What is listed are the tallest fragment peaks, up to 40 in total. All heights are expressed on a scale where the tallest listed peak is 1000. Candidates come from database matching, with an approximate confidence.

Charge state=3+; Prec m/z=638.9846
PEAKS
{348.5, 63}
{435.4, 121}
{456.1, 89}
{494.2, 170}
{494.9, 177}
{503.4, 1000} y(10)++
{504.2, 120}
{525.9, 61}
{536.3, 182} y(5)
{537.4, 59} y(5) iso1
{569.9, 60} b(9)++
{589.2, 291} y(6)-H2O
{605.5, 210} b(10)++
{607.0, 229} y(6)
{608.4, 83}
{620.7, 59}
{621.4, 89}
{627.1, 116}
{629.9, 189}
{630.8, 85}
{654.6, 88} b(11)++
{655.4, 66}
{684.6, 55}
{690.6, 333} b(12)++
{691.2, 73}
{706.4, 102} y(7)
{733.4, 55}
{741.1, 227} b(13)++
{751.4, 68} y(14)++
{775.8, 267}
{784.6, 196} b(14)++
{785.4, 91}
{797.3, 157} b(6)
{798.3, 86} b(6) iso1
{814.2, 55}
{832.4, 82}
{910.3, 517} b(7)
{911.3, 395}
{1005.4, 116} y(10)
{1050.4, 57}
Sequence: HLYYYGIPMAVATSNSK
Certainty: very strong, 99%
Lower-ranked matches: n/a
Molecular formula: C88H131N21O25S
Precursor mass error: -1.4 ppm
Share of listed intensity explained: 60%
Bond coverage: 9 of 16
Organism: Bemisia tabaci
Measured neutral mass: 1913.932 Da

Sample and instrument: Material from Bemisia tabaci was analysed. The sample: material: whole adult insects; medium: cotton seedlings. The peptides come from proteins digested with trypsin. The experiment used LTQ Orbitrap Velos as its mass spectrometer. Fragment m/z values are accurate only to about 0.5.